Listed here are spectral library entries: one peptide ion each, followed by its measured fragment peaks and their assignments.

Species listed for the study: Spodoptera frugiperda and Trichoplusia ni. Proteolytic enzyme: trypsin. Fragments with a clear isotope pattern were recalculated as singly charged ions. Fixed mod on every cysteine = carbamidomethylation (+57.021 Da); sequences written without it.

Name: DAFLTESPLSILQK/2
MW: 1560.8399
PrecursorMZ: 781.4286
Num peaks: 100
120.072 3
120.081 80 imm(F)
129.102 7 y1-H2O
130.086 2 y1-NH3
134.159 1
143.118 10
147.113 12 y1
157.098 10 SP-CO internal
159.076 9 a2
167.082 11 SP-H2O internal
171.112 2
185.092 19 SP internal
187.072 23 b2
187.145 2 LT-CO internal
197.128 2 LT-H2O internal
201.123 3 LS internal
215.138 7 LT internal
219.113 2 AF internal
231.097 2 TE internal
233.165 10
242.150 11 LQ internal
257.161 6 y2-H2O
258.145 7 y2-NH3
261.157 19
275.171 6 y2
280.166 19 SPL-H2O internal
289.119 20
298.176 14 SPL internal
312.153 2
318.131 2 TES internal
326.171 2
330.166 3
334.140 81 b3
344.195 2 FLT-H2O internal
355.195 3
362.207 5 FLT internal
381.214 6
383.264 2
388.255 27 y3
393.250 3
399.226 3
399.758 2 y7 2+
411.261 5 PLSI internal
417.179 2
424.219 24
443.254 3
447.224 8 b4
450.271 2
478.231 2
480.282 3
496.240 6
498.290 2
501.338 8 y4
514.250 19
523.287 12
530.263 2 b5-H2O
546.222 2
548.273 8 b5
569.330 2
581.335 2
583.380 3
588.373 14 y5
591.310 2
599.339 2
609.325 7
611.383 3
627.335 8
634.322 7
651.349 13
659.300 2 b6-H2O
670.374 5
701.459 2 y6
710.372 8
722.409 4
728.390 8
739.432 2
740.421 7
746.332 2 b7-H2O
764.444 24
798.510 71 y7
823.458 7
841.465 6
868.485 8
877.517 18
885.542 60 y8
967.528 2
992.538 27
996.566 8 y9-H2O
1014.583 46 y9
1093.585 51
1095.602 7
1097.620 10 y10-H2O
1115.630 100 y10
1206.670 21
1228.720 30 y11
1276.693 2
1293.716 14
1295.725 5
1372.755 8
1390.767 50
Confidence: 99%

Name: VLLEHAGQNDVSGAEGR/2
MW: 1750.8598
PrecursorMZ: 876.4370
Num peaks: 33
178.238 10
181.109 4 HA-CO internal
185.165 8 a2
209.103 4 HA internal
213.160 29 b2
232.141 7 y2
267.109 10 EH internal
295.328 5
326.245 10 b3
331.195 6
489.238 6 y5
564.349 6 a5
576.278 9 y6
592.347 17 b5
635.399 6
649.294 53 y13 2+
649.807 18
663.380 8 b6
675.346 19 y7
705.309 7 y14-NH3 2+
713.816 6 y14 2+
770.357 7 y15 2+
858.411 6
867.932 7 precursor-NH3 2+
904.416 17 y9
1015.422 7
1032.452 6 y10
1089.497 80 y11
1090.483 32
1160.532 100 y12
1291.299 6
1297.594 32 y13
1426.642 24 y14
Confidence: 99%

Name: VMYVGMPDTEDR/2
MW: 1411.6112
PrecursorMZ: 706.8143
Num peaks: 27
120.905 6
129.103 10
136.076 31 imm(Y)
169.800 8
175.119 30 y1
178.238 18
203.121 43 a2
231.117 38 b2
272.172 15
288.135 9 VGM internal
345.153 12
520.232 19 y4
538.916 10
599.308 10
648.300 29
658.322 12
667.329 15
688.841 12
697.348 17
697.844 34
732.317 66 y6
920.376 100 y8
989.529 11
1019.449 35 y9
1137.549 24
1182.498 14
1183.516 13
Confidence: 99%

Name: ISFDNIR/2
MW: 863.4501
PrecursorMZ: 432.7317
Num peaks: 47
120.081 60 imm(F)
129.066 3
129.102 8
130.086 2
136.075 2
144.040 1
147.112 9
158.093 2 y1-NH3
165.101 2
165.195 1
167.055 6
169.053 2
169.134 2
173.129 13 a2
175.119 20 y1
178.209 5
191.117 2
201.123 6 b2
202.081 2
207.112 7 SF-CO internal
208.953 7
210.950 8
235.108 2 SF internal
237.530 2
260.196 2
271.176 6 y2-NH3
276.133 3
288.204 10 y2
344.977 3
346.972 3
360.030 7
361.026 23
362.025 59
387.272 3
402.247 18 y3
414.277 2
416.194 2
501.316 21
517.273 11 y4
564.843 2
570.315 2
588.347 58
598.328 4
664.342 47 y5
733.361 6 y6-H2O
735.422 26
751.374 100 y6
Confidence: 99%

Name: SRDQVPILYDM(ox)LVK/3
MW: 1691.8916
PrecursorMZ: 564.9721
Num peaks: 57
120.080 4
120.444 3
129.102 3 y1-H2O
135.942 3
136.076 8 imm(Y)
137.785 3
147.113 8 y1
158.749 3
159.091 4
173.129 3
176.763 3
178.211 12
183.149 20 PI-CO internal
189.451 4
201.124 4
211.143 8 PI internal
241.675 4
271.141 5
279.100 4 YD internal
279.654 8
287.927 4
292.640 5
312.156 4
328.180 22
357.175 6
359.172 5 b3
404.370 4
411.223 4
428.067 4
471.229 4
487.225 49 b4
522.304 4
554.310 6 y9 2+
557.340 4
558.296 48 a5
586.296 100 b5
588.288 5
621.327 13 y5
659.366 7 y11-NH3 2+
668.891 6
683.348 41 b6
720.390 12 y6-CH4SO
721.405 6
768.434 8 a7
772.463 6
784.390 45 y6
796.432 48 b7
833.484 17
897.471 43 y7
898.490 14
901.492 7
1010.554 6 y8
1015.531 5
1043.614 5 y9-CH4SO
1107.614 13 y9
1118.037 4
1143.861 5
Confidence: 99%